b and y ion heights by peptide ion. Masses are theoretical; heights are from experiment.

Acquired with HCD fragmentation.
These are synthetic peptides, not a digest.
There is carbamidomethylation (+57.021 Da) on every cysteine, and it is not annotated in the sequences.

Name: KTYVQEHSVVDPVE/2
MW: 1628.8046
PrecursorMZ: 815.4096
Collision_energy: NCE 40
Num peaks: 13
148.060 45 y1+
230.150 26 b2+
247.129 61 y2+
344.182 100 y3+
443.725 57 b7++
487.241 82 b8++
536.775 19 b9++
643.822 23 b11++
749.383 21 b6+
886.442 42 b7+
973.474 22 b8+
1072.542 19 b9+
1286.638 17 b11+

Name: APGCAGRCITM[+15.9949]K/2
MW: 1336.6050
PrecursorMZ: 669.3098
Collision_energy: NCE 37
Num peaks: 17
147.113 50 y1+
169.097 39 b2+
226.119 20 b3+
294.148 40 y2+
386.149 20 b4+
395.196 23 y3+
415.673 14 b8++
522.739 15 b10++
556.754 15 y9++
585.265 17 y10++
633.791 100 y11++
670.309 15 b7+
824.412 12 y6+
881.433 22 y7+
943.424 29 b9+
1044.471 40 b10+
1169.522 51 y10+

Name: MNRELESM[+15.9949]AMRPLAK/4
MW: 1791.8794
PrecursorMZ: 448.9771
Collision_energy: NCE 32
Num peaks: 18
147.113 100 y1+
218.150 39 y2+
266.121 14 b4++
358.218 9 y6++
393.736 33 y7++
402.192 22 b3+
428.287 18 y4+
467.254 24 y8++
510.770 60 y9++
531.234 48 b4+
554.620 60 y14+++
575.291 25 y10++
584.388 16 y5+
644.318 40 b5+
715.428 29 y6+
773.361 20 b6+
786.465 49 y7+
933.501 10 y8+

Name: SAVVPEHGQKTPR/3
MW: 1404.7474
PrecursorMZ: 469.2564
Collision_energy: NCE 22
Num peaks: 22
159.076 15 b2+
175.119 1 y1+
258.145 21 b3+
272.172 1 y2+
343.701 1 y6++
357.213 6 b4+
373.219 1 y3+
412.230 3 y7++
454.266 1 b5+
476.752 1 y8++
501.314 1 y4+
517.275 1 b10++
525.278 100 y9++
574.812 49 y10++
583.309 1 b6+
624.346 51 y11++
629.373 1 y5+
659.865 2 y12++
686.394 1 y6+
823.453 1 y7+
952.496 1 y8+
1049.549 1 y9+

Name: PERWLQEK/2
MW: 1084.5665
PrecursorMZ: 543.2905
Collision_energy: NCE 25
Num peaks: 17
147.113 60 y1+
227.103 14 b2+
276.155 51 y2+
383.204 21 b3+
404.214 17 y3+
405.716 25 b6++
430.243 40 y6++
470.238 52 b7++
494.764 7 y7++
517.298 7 y4+
569.283 10 b4+
682.367 50 b5+
703.377 14 y5+
810.426 89 b6+
859.478 13 y6+
939.468 100 b7+
988.521 6 y7+

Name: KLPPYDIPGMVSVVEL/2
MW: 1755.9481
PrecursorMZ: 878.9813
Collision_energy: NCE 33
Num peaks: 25
132.102 20 y1+
242.186 43 b2+
261.145 29 y2+
339.239 6 b3+
360.213 26 y3+
459.281 2 y4+
491.274 12 b9++
546.313 2 y5+
556.794 48 b10++
599.355 7 b5+
606.328 44 b11++
649.844 48 b12++
699.378 32 b13++
714.382 27 b6+
748.913 11 b14++
813.434 9 b15++
827.466 100 b7+
924.519 2 b8+
930.496 13 y9+
981.540 43 b9+
1112.581 60 b10+
1211.649 25 b11+
1298.681 28 b12+
1397.750 18 b13+
1496.818 2 b14+

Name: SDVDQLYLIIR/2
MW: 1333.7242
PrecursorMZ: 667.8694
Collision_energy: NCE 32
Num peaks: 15
175.119 23 y1+
203.066 33 b2+
288.203 23 y2+
302.135 16 b3+
401.287 26 y3+
417.162 13 b4+
514.371 39 y4+
545.220 8 b5+
658.304 8 b6+
677.434 100 y5+
790.519 70 y6+
821.368 2 b7+
918.577 42 y7+
1033.604 88 y8+
1132.672 13 y9+

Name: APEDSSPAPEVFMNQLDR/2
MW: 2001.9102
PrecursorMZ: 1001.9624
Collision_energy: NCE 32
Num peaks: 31
169.097 22 b2+
175.119 21 y1+
290.146 5 y2+
298.140 14 b3+
403.230 5 y3+
413.167 29 b4+
500.199 11 b5+
531.289 5 y4+
587.231 12 b6+
624.806 18 y10++
645.331 10 y5+
660.324 2 y11++
684.284 6 b7+
708.851 5 y12++
752.367 2 y13++
755.321 10 b8+
776.372 14 y6+
923.440 28 y7+
966.444 6 y17++
981.416 3 b10+
1022.509 16 y8+
1080.484 2 b11+
1151.551 6 y9+
1248.604 76 y10+
1319.641 13 y11+
1358.593 1 b13+
1416.694 100 y12+
1503.726 17 y13+
1590.758 12 y14+
1705.785 7 y15+
1834.828 4 y16+

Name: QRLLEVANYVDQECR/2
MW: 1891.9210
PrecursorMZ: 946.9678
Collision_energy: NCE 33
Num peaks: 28
175.119 23 y1+
285.167 16 b2+
335.150 42 y2+
398.251 4 b3+
464.192 5 y3+
511.335 5 b4+
544.298 3 b9++
592.251 100 y4+
640.378 19 b5+
707.278 12 y5+
739.446 4 b6+
806.346 8 y6+
810.483 6 b7+
882.939 3 y14++
924.526 6 b8+
969.409 10 y7+
1083.452 8 y8+
1087.589 6 b9+
1154.490 25 y9+
1186.658 13 b10+
1253.558 23 y10+
1301.685 67 b11+
1382.600 13 y11+
1429.743 3 b12+
1495.685 10 y12+
1558.786 11 b13+
1608.769 16 y13+
1718.817 2 b14+

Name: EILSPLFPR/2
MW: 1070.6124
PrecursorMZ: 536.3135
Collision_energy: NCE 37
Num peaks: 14
175.119 7 y1+
243.134 30 b2+
266.666 1 y4++
272.172 23 y2+
315.192 30 y5++
356.218 3 b3+
358.708 2 y6++
419.240 24 y3+
443.250 1 b4+
532.324 20 y4+
629.377 100 y5+
716.409 64 y6+
829.493 68 y7+
942.577 1 y8+

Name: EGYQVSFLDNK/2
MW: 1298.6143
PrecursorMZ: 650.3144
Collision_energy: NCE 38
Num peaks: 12
147.113 16 y1+
187.071 19 b2+
261.156 100 y2+
350.135 12 b3+
376.183 68 y3+
478.193 6 b4+
489.267 38 y4+
577.262 3 b5+
636.335 19 y5+
723.367 54 y6+
822.436 24 y7+
950.494 3 y8+